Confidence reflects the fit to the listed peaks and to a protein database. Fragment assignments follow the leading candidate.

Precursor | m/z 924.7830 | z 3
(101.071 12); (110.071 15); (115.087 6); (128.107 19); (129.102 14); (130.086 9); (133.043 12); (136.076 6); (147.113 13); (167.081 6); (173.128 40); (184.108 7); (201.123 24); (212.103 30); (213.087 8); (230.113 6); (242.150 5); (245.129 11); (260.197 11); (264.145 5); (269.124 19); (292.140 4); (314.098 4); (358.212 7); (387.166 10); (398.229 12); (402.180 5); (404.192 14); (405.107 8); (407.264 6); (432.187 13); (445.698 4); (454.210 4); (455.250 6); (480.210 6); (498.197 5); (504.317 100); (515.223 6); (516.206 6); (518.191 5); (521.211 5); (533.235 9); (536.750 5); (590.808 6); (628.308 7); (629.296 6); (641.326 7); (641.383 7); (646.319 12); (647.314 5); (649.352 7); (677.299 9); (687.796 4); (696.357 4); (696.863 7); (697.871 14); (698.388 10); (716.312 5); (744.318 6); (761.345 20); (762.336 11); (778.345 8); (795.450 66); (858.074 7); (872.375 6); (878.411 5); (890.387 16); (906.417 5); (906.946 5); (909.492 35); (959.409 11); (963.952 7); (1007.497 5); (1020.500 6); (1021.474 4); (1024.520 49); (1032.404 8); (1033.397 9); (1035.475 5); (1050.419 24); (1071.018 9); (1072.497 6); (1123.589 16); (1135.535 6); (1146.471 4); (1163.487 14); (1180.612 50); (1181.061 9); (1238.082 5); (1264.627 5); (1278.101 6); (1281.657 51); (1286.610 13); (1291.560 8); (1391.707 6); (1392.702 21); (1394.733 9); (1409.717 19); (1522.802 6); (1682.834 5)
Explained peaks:
  147.11 y1
  260.20 y2
  407.26 y3
  504.32 y4
  795.45 y7
  398.23 y7++
  909.49 y8
  455.25 y8++
  1024.52 y9
  1123.59 y10
  1180.61 y11
  590.81 y11++
  1281.66 y12
  641.33 y12++
  1409.72 y13
  1522.80 y14
  1682.83 y15
  963.95 y17++
  1020.50 y18++
  1071.02 y19++
  1181.06 y21++
  1238.08 y22++
  1286.61 y23++
  858.07 y23+++
  201.12 b2
  129.10 y1-H2O
  130.09 y1-NH3
  1007.50 y9-NH3
  1264.63 y12-NH3
  1391.71 y13-H2O
  1392.70 y13-NH3
  696.36 y13-H2O++
  1278.10 y23-NH3++
  1072.50 b10-H2O
  173.13 a2
  184.11 int. PN-CO
  212.10 int. PN
  230.11 int. QT
  242.15 int. IQ
  245.13 int. PF
  269.12 int. PNG
  292.14 int. PGH
  358.21 int. PFI
  402.18 int. C(+57.02)IQ
  405.11 int. DQ(+0.98)C(+57.02)
  432.19 int. PNGY
  518.19 int. LDQ(+0.98)C(+57.02)
  533.24 int. PNGYT
  646.32 int. PNGYTL
  101.07 Q immonium
  110.07 H immonium
  133.04 C(cam) immonium
  136.08 Y immonium
  696.86 y13-H2O++ isotope
Proposed peptide: VTPNGYTLDQ(+0.98)C(+57.02)IQTGVDNPGHPFIK (95%)
PTMs: deamidation on Q10 and carbamidomethylation on C11 | Molecular formula: C122H186N32O40S | Mass error: +1.7 ppm | Share of listed intensity explained: 70% | Bond coverage: 19 of 24 | Protein: Creatine kinase S-type, mitochondrial (CKMT2, P17540) | Order not shown by the fragments: V1-T2, G5-Y6, D9-Q10, P19-H21

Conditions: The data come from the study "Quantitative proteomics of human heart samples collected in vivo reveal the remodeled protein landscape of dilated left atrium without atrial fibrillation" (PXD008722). In terms of species, the sample is from Homo sapiens. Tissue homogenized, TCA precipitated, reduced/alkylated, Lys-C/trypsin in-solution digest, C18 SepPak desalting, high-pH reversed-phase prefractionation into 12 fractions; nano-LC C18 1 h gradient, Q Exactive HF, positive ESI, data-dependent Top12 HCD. Recorded for this sample: material: right atrium biopsy; clinical group: mitral valve regurgitation; fraction: 6. Proteins were subjected to digestion with trypsin. Fragmentation technique: HCD.